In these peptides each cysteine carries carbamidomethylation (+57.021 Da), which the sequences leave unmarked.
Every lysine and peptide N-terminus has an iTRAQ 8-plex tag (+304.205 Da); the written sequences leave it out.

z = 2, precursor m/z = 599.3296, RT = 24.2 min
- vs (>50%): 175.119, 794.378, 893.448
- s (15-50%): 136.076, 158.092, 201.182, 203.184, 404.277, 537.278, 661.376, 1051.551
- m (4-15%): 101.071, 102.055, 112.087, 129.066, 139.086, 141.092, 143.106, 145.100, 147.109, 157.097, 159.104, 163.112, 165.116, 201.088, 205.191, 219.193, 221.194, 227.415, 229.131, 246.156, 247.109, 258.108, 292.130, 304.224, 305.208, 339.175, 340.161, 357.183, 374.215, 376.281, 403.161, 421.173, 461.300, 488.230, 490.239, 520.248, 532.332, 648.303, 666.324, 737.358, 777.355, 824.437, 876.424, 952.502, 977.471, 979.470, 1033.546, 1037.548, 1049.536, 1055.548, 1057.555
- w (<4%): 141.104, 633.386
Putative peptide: VGAEYQAR
Confidence in the match: 99%
Lower-ranked matches: none
Modified residues: only the fixed ones
Elemental formula: C45[13C]7H84N15[15N]O16
Theoretical neutral mass: 1196.6456 Da
Intensity explained: 54%
Cleavages seen: 7 of 7
Protein: REST corepressor 3 (RCOR3, A0A452EUE2)
Protein positions: 62-69
Species: Capra hircus
Precursor neutral mass: 1196.645 Da
Peaks accounted for:
175.119,y1+
246.156,y2+
374.215,y3+
537.278,y4+
666.324,y5+
737.358,y6+
794.378,y7+
404.277,b1+
461.300,b2+
532.332,b3+
661.376,b4+
824.437,b5+
952.502,b6+
158.092,y1-NH3+
229.131,y2-NH3+
357.183,y3-NH3+
520.248,y4-NH3+
648.303,y5-H2O+
777.355,y7-NH3+
376.281,a1+
633.386,a4+
129.066,GA internal
201.088,AE internal
258.108,GAE internal
292.130,YQ internal
403.161,EYQ-H2O internal
421.173,EYQ internal
101.071,immonium Q
102.055,immonium E
112.087,immonium R-NH3
136.076,immonium Y

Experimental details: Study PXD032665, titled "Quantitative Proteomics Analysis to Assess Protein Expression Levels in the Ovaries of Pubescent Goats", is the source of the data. The sample under study is from Capra hircus. Sample conditions: strain: Anhui white goat; material: ovary; itraq mix: prepubertal and pubertal ovaries. Proteolytic enzyme: trypsin. The spectra were recorded on Q Exactive HF.